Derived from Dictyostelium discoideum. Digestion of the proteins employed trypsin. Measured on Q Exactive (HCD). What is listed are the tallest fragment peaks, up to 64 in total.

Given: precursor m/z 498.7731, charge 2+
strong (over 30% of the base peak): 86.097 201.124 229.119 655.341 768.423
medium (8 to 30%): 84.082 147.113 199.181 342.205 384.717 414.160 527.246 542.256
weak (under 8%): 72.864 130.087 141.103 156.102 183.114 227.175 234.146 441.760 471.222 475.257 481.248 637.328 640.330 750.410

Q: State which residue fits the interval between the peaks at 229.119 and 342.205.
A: Spacing 113.086 -> leucine or isoleucine (L/I), residue mass 113.084.

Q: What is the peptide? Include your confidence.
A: IDLLHEEK
Confidence: 95%

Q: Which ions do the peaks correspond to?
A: imm K-NH3 84.082; imm L/I 86.097; y1-NH3 130.087; y1 147.113; LL-CO internal 199.181; a2 201.124; LL internal 227.175; b2 229.119; b3 342.205; y6 2+ 384.717; y4 542.256; y5-H2O 637.328; y5 655.341; y6-H2O 750.410; y6 768.423

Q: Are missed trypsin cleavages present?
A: None.

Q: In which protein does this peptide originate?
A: Putative uncharacterized protein DDB_G0280555 (DDB_G0280555, Q54V85), residues 1034 to 1041.

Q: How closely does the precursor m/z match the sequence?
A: The calculated m/z equals 498.7717; accordingly, the error equals +2.9 ppm.

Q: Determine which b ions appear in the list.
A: b2 and b3.